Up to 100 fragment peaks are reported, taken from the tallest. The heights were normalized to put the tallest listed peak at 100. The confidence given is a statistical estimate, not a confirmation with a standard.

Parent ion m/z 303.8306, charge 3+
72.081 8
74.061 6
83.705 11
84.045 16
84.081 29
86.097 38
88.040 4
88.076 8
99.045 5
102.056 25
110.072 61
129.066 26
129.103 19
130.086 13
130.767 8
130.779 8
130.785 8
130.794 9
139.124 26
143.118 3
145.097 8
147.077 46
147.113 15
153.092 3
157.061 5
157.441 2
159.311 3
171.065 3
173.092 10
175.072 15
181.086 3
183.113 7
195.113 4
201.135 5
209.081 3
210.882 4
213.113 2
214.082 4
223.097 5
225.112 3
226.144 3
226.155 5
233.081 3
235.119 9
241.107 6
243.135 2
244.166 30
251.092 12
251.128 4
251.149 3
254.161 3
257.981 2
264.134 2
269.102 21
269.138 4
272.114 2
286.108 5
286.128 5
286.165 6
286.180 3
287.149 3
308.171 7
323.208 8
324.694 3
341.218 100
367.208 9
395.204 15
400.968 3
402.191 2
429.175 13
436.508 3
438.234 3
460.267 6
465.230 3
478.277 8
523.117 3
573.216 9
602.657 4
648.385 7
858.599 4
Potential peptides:
1. SSSGLHPPK, probability 99%
Molecular formula: C39H64N12O13 | Monoisotopic mass: 908.4716 Da | Error: -1.8 ppm | Intensity explained: 55% | Backbone bonds with an ion: 6 of 8 | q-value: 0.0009 | From protein: DmX-like protein 1 (DMXL1, Q9Y485) | Position in protein: 1271-1279 | Protein's organism: Homo sapiens | Precursor neutral mass: 908.470 Da | Residues whose order the peaks leave open: G4-L5
Assignments:
* 147.113 = y1
* 74.061 = y1++
* 244.166 = y2
* 341.218 = y3
* 478.277 = y4
* 648.385 = y6
* 324.694 = y6++
* 175.072 = b2
* 129.103 = y1-H2O
* 130.086 = y1-NH3
* 226.155 = y2-H2O
* 323.208 = y3-H2O
* 460.267 = y4-H2O
* 157.061 = b2-H2O
* 147.077 = a2
* 195.113 = internal PP
* 235.119 = internal HP
* 251.149 = internal LH
* 308.171 = internal GLH
* 395.204 = internal SGLH
* 84.081 = K-NH3 immonium
* 86.097 = L/I immonium
* 110.072 = H immonium

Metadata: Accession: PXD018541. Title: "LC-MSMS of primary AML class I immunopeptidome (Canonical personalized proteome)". The specimen is from Homo sapiens. The study sought tumor-specific antigens for an anti-leukemia vaccine by deep profiling of MHC class I-presented peptides from primary acute myeloid leukemia samples of 19 patients. Immunopeptidomes were searched against personalized canonical proteomes derived from each patient's RNA sequencing. One patient sample was expanded as a xenograft tumor in immunodeficient mice. Experimental condition: material: leukemic blasts; clinical group: acute myeloid leukemia; extract: MHC class I peptides. No protease was used to prepare these peptides. Analysis was carried out on Q Exactive HF.